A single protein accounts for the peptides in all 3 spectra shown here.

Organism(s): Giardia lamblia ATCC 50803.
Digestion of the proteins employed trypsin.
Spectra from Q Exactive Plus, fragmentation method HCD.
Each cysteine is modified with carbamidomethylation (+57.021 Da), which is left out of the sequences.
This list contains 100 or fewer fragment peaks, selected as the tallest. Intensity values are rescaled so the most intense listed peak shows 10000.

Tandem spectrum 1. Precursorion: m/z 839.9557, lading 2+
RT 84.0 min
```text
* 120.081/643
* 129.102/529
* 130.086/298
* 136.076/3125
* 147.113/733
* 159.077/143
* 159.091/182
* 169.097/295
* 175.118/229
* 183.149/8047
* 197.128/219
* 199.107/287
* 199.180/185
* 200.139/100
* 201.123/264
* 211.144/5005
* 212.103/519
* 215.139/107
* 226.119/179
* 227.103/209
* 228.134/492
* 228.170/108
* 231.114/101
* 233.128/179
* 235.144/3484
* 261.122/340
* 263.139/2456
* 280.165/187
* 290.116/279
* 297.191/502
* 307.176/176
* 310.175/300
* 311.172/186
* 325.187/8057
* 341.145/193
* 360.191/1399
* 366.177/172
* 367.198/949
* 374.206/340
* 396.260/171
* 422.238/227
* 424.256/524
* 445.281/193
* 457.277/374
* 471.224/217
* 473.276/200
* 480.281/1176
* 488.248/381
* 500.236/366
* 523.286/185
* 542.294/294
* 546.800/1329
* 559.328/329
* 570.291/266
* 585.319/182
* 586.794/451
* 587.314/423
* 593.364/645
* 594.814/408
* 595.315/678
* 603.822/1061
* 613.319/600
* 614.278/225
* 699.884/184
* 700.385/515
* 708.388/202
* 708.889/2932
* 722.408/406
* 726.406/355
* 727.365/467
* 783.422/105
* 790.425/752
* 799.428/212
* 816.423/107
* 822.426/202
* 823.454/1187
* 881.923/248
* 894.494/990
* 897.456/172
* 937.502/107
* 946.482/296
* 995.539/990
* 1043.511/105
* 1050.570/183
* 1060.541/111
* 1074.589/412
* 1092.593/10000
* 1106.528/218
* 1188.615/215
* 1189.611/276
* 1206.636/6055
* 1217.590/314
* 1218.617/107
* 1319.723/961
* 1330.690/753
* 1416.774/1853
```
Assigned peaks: {"y1": 147.113, "y2": 310.175, "y3": 367.198, "y4": 480.281, "y5": 593.364, "y6": 722.408, "y7": 823.454, "y8": 894.494, "y9": 995.539, "y10": 1092.593, "y10++": 546.800, "y11": 1206.636, "y11++": 603.822, "y12": 1319.723, "y13": 1416.774, "y13++": 708.889, "y14++": 790.425, "b2": 263.139, "b3": 360.191, "b4": 473.276, "b5": 587.314, "y1-H2O": 129.102, "y1-NH3": 130.086, "y10-H2O": 1074.589, "y11-H2O": 1188.615, "y11-NH3": 1189.611, "y11-H2O++": 594.814, "y13-H2O++": 699.884, "b5-NH3": 570.291, "a2": 235.144, "a4": 445.281, "a5": 559.328, "PI-CO internal": 183.149, "PT internal": 199.107, "IN-CO internal": 200.139, "PI internal": 211.144, "NP internal": 212.103, "IN internal": 228.134, "YP-CO internal": 233.128, "YP internal": 261.122, "PIN internal": 325.187, "YPI internal": 374.206, "PINP internal": 422.238, "YPIN internal": 488.248, "PTATE internal": 500.236, "PINPT internal": 523.286, "PTATEI internal": 613.319, "imm(Y)": 136.076}
Suggested sequence: VYPINPTATEILGYK (almost certain)

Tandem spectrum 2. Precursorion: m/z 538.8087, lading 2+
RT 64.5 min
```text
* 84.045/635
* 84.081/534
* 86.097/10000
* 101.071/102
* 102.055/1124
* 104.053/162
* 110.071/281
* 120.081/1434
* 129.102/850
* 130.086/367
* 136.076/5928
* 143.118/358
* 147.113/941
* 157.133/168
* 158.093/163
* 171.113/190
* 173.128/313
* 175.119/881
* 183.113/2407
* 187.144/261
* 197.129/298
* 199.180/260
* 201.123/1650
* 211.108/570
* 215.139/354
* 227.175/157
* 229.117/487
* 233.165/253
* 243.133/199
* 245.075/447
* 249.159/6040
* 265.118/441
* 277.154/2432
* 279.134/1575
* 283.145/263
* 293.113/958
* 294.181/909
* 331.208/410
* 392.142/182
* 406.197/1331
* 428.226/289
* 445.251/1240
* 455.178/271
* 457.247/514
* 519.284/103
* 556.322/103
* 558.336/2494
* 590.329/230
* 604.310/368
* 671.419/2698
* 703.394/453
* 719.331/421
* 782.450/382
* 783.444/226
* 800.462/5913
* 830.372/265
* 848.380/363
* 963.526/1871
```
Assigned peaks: {"y1": 175.119, "y3": 331.208, "y4": 445.251, "y5": 558.336, "y6": 671.419, "y7": 800.462, "y8": 963.526, "b2": 277.154, "b3": 406.197, "b4": 519.284, "y1-NH3": 158.093, "y4-NH3": 428.226, "y7-H2O": 782.450, "a2": 249.159, "IL-CO internal": 199.180, "EI-CO internal": 215.139, "IL internal": 227.175, "EI internal": 243.133, "YE-CO internal": 265.118, "YE internal": 293.113, "imm(E-H2O)": 84.045, "imm(L/I)": 86.097, "imm(E)": 102.055, "imm(Y)": 136.076}
Suggested sequence: IYEILNGVR (almost certain)

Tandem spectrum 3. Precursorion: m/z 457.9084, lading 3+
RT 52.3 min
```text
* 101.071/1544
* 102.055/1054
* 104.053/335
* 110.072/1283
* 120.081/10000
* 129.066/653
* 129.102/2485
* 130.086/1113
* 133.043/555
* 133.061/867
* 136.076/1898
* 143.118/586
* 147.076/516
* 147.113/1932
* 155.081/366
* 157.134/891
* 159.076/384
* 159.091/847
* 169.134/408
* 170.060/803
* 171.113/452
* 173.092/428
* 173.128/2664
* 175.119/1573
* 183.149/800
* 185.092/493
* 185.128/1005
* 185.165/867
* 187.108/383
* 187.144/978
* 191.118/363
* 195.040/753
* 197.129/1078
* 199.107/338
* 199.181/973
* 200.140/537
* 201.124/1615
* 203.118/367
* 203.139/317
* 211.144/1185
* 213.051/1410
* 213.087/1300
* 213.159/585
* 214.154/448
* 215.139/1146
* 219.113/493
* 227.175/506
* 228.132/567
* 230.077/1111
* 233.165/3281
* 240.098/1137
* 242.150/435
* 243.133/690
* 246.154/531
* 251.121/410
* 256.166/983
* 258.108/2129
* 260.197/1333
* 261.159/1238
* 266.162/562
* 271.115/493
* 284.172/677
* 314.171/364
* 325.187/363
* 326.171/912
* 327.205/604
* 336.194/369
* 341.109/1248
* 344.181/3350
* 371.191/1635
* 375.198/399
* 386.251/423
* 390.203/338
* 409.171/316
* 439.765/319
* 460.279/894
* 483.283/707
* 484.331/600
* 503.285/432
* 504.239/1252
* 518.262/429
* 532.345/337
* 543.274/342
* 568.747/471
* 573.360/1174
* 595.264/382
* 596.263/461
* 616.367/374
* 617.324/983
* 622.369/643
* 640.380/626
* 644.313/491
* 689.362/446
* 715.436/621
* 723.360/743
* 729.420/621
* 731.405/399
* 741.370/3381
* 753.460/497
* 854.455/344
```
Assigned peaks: {"y1": 147.113, "y2": 284.172, "y4": 543.274, "y5": 644.313, "y6": 741.370, "y6++": 371.191, "y7": 854.455, "b2": 261.159, "b3": 390.203, "b4": 518.262, "y1-H2O": 129.102, "y1-NH3": 130.086, "y2-H2O": 266.162, "y6-H2O": 723.360, "a2": 233.165, "PTCVH internal": 595.264, "imm(Q)": 101.071, "imm(E)": 102.055, "imm(H)": 110.072, "imm(F)": 120.081, "imm(C(cam))": 133.043}
Suggested sequence: FLEQIPTCVHK (almost certain)

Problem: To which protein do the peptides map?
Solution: Acetyl-CoA synthetase (GL50803_0013608, A0A644F3U0, Giardia intestinalis).

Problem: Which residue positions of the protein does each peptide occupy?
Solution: VYPINPTATEILGYK (42-56), FLEQIPTCVHK (221-231), IYEILNGVR (647-655).

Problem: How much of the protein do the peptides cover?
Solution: 5% coverage, from 35 of 715 residues.